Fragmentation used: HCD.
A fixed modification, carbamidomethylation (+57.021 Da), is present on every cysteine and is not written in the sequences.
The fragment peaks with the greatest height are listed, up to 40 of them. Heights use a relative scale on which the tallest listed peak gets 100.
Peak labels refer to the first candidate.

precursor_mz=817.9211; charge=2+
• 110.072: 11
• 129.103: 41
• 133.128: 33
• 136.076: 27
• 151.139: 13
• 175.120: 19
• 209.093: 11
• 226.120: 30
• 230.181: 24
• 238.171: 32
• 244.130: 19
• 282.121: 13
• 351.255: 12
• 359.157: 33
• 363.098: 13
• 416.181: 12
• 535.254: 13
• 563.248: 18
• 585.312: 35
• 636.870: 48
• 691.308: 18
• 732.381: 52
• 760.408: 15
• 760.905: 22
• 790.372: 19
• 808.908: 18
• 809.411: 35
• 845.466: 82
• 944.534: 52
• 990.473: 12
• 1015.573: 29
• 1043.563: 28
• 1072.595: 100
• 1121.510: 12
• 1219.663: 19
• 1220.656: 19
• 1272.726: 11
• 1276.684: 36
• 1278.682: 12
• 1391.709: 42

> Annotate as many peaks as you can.
175.120 -> y1 +R, 585.312 -> y5, 732.381 -> y6 +F, 845.466 -> y7 +L, 944.534 -> y8 +V, 1015.573 -> y9 +A, 1072.595 -> y10 +G, 1219.663 -> y11 +F, 1276.684 -> y12 +G, 1391.709 -> y13 +D, 760.408 -> y14++ +K, 244.130 -> b2 +DK, 359.157 -> b3 +D, 416.181 -> b4 +G, 563.248 -> b5 +F, 691.308 -> b7 +GA, 790.372 -> b8 +V, 226.120 -> b2-H2O, 535.254 -> a5, 808.908 -> p-H2O++, 809.411 -> p-NH3++, 110.072 -> imm. H, 760.905 -> y14++ isotope, 1220.656 -> y11 isotope

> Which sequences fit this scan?
DKDGFGAVLFSSHVR
Confidence: 99%